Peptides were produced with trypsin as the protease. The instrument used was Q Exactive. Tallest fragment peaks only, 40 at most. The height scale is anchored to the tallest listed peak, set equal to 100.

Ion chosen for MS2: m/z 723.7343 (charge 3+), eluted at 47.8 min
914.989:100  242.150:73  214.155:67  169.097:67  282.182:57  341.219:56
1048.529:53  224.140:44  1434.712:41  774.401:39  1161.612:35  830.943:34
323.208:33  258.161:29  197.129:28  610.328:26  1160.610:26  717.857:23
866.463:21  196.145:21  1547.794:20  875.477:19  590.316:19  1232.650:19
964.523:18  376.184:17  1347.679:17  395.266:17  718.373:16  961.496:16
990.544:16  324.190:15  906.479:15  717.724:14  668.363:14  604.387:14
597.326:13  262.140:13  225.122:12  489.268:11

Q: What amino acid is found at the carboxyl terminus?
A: The residue is lysine (K).

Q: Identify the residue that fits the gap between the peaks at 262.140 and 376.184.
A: The peaks are 114.044 apart, matching asparagine (N) with residue mass 114.043.

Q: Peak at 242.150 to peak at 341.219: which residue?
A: The two peaks differ by 99.069; this matches valine (V), residue mass 99.068.

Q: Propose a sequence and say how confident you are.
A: QLVPAILSDALSENKTLNDK
Reliability: 0.99

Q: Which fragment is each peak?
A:
mz,ion
169.10,internal PA
197.13,internal VP
214.16,a2
224.14,b2-H2O
225.12,b2-NH3
242.15,b2
262.14,y2
282.18,internal PAI
323.21,b3-H2O
324.19,b3-NH3
341.22,b3
376.18,y3
395.27,internal PAIL
489.27,y4
590.32,y5
597.33,internal PAILSD
604.39,b6-H2O
610.33,y17^3+
717.72,precursor-H2O^3+
717.86,y13^2+
774.40,y14^2+
830.94,y15^2+
866.46,y16^2+
906.48,y17-NH3^2+
914.99,y17^2+
961.50,y8
964.52,y18^2+
1048.53,y9
1161.61,y10
1232.65,y11
1347.68,y12
1434.71,y13
1547.79,y14